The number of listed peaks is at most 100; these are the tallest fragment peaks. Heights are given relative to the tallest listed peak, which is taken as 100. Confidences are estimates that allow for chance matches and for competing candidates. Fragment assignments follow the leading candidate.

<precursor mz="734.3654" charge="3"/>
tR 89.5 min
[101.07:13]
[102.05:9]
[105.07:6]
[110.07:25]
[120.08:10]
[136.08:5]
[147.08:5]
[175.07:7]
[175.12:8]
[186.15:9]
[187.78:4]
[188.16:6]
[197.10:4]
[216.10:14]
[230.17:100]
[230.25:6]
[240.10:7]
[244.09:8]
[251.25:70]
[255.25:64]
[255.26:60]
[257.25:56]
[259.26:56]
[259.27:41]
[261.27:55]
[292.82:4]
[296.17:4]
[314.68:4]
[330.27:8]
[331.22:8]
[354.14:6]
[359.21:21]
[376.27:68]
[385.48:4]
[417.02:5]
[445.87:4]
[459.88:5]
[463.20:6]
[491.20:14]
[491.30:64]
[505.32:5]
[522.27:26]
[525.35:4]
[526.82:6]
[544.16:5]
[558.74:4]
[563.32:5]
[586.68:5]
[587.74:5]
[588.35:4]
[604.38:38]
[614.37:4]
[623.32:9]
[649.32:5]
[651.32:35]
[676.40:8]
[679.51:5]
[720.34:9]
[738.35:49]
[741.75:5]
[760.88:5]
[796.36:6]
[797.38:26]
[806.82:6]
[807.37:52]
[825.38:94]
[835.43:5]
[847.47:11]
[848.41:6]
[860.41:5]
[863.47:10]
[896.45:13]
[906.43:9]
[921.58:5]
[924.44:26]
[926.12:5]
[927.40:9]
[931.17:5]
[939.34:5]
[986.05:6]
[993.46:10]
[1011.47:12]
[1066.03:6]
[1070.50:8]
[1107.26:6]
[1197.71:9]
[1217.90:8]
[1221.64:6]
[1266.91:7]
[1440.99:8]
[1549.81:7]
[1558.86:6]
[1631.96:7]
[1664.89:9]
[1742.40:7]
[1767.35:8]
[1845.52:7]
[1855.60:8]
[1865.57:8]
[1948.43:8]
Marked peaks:
376.27  y1 +K(tmt)
491.30  y2 +D
604.38  y3 +I
847.47  y5 +NE
359.21  b1 +(tmt)-E
522.27  b2 +Y
651.32  b3 +E
738.35  b4 +S
825.38  b5 +S
924.44  b6 +V
720.34  b4-H2O
807.37  b5-H2O
906.43  b6-H2O
993.46  b7-H2O
331.22  a1
623.32  a3
797.38  a5
896.45  a6
101.07  immonium Q
102.05  immonium E
136.08  immonium Y
230.17  whole tag
Candidate sequences:
#1 (tmt)-EYESSVSSQQNEIDK(tmt), probability 99%
Elemental formula: C87[13C]8H151N21[15N]2O36 | Monoisotopic mass: 2200.0901 Da | Precursor mass error: -7.1 ppm | Intensity explained: 44% | Bond coverage: 10 of 14 | Species: Mytilus galloprovincialis | Measured neutral mass: 2200.074 Da | Order taken from the database: S7-Q10, N11-E12

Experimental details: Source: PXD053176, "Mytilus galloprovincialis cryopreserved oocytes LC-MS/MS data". Source species: Mytilus galloprovincialis. Sample conditions: material: oocytes; multiplexed conditions: seawater control, DMSO 1.5 M, ethylene glycol 1.5 M, each cryoprotectant with flash freezing or monitored slow freezing; fraction: 1. Digest: trypsin. The measurements were made on LTQ Orbitrap Elite.